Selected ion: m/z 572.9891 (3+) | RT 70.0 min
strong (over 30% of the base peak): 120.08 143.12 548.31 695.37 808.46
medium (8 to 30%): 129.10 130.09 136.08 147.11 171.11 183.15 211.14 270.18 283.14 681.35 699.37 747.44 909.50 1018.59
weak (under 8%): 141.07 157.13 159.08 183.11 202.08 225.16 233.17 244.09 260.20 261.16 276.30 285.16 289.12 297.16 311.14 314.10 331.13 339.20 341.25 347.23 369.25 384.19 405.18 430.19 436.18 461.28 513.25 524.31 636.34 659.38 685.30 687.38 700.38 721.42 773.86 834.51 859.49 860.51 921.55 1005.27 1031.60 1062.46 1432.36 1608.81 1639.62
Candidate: IGVVSQDPLLFSNSIK (confidence 99%)
Elemental formula: C78H129N19O24 | Theoretical neutral mass: 1715.9458 Da | Matched intensity: 65% | Backbone bonds with an ion: 11 of 15 | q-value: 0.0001 | Protein: Multidrug resistance protein 1 (PF3D7_0523000, Q7K6A5)
Marked peaks: y1 = 147.11; y2 = 260.20; y3 = 347.23; y4 = 461.28; y5 = 548.31; y6 = 695.37; y7 = 808.46; y9 = 1018.59; b2 = 171.11; b3 = 270.18; b4 = 369.25; b7 = 699.37; b9 = 909.50; y1-H2O = 129.10; y1-NH3 = 130.09; b7-H2O = 681.35; a2 = 143.12; a4 = 341.25; int PL-CO = 183.15; int SN = 202.08; int PL = 211.14; int LF-CO = 233.17; int QD = 244.09; int LF = 261.16; int SQD = 331.13; int VSQD = 430.19; int FSNS = 436.18

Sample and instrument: The analysed material came from Plasmodium falciparum 3D7. The enzyme used for digestion was trypsin. Spectra from Q Exactive.